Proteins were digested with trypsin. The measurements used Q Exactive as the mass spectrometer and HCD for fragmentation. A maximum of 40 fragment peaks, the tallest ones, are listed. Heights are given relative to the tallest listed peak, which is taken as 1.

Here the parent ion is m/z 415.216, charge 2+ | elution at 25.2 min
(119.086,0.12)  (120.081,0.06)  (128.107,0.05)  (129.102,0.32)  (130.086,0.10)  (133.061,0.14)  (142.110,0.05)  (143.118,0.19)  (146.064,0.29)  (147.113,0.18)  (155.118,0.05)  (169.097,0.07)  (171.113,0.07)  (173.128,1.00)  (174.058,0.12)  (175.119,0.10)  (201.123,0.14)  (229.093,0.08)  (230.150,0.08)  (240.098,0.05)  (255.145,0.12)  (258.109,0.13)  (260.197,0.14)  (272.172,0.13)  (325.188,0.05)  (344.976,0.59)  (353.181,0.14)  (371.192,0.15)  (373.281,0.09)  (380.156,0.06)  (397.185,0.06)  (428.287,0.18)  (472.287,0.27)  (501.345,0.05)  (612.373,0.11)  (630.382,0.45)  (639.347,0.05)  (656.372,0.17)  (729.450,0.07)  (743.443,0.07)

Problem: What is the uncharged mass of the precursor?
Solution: Subtract 1.00728 from the m/z and multiply the result by 2: 828.417 Da.

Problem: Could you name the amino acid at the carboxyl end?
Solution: Lysine, i.e. K.

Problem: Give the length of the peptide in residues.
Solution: 7 residues.

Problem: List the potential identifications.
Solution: {"[Acetyl]-MNNPLAK": 0.98}

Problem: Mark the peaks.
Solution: y1-H2O = 129.102, y1-NH3 = 130.086, a1 = 146.064, y1 = 147.113, b1 = 174.058, y2-NH3 = 201.123, y4 = 428.287, y6-NH3 = 639.347, y6 = 656.372

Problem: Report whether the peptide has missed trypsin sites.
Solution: Missed sites: 0.

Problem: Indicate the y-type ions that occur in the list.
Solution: y1, y4 and y6.